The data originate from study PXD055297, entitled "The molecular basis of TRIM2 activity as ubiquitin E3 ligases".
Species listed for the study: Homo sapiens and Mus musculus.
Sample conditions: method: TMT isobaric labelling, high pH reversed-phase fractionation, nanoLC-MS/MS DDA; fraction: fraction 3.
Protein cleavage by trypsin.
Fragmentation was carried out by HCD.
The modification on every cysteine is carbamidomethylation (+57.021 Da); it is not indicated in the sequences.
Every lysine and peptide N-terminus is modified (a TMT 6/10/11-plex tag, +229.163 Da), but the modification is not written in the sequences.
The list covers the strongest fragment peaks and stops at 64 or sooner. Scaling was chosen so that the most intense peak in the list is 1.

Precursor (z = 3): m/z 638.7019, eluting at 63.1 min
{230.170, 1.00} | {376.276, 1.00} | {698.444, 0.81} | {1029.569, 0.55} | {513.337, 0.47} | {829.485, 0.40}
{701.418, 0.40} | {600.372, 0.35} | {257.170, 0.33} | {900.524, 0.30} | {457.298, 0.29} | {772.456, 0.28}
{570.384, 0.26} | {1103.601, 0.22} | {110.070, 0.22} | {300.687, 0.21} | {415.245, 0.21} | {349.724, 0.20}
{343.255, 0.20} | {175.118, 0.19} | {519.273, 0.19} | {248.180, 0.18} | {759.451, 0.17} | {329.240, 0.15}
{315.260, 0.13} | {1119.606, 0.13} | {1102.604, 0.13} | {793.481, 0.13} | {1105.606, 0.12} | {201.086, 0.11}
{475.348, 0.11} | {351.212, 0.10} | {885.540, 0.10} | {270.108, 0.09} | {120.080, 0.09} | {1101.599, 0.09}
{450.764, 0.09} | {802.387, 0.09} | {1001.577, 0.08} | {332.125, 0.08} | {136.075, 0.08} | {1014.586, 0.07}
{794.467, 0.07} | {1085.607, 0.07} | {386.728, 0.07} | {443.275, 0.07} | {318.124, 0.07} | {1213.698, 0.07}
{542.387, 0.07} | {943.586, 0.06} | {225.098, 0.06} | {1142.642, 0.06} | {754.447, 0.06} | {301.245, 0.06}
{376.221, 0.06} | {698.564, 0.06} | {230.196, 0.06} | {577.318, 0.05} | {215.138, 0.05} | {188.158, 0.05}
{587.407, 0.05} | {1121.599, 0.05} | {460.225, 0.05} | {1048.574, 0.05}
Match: VQLQMAELATSHK (confidence 99%)
Molecular formula: C78[13C]8H146N20[15N]2O24S | Calculated monoisotopic mass: 1913.0810 Da | Mass error: +1.5 ppm | Backbone bonds with an ion: 12 of 12 | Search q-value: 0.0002 | From protein: Rab GTPase-binding effector protein 2 (Rabep2, Q91WG2) | Residues: 344-356 | Stretches of unproven order: none
Matched peaks: y1 376.276 | y2 513.337 | y2++ 257.170 | y3 600.372 | y3++ 300.687 | y4 701.418 | y4++ 351.212 | y5 772.456 | y5++ 386.728 | y6 885.540 | y6++ 443.275 | y7 1014.586 | y8 1085.607 | b1 329.240 | b2 457.298 | b3 570.384 | b4 698.444 | b5 829.485 | b6 900.524 | b7 1029.569 | b8 1142.642 | b9 1213.698 | y5-H2O 754.447 | a1 301.245 | a3 542.387 | internal-AE 201.086 | internal-SH 225.098 | imm(H) 110.070 | intact tag 230.170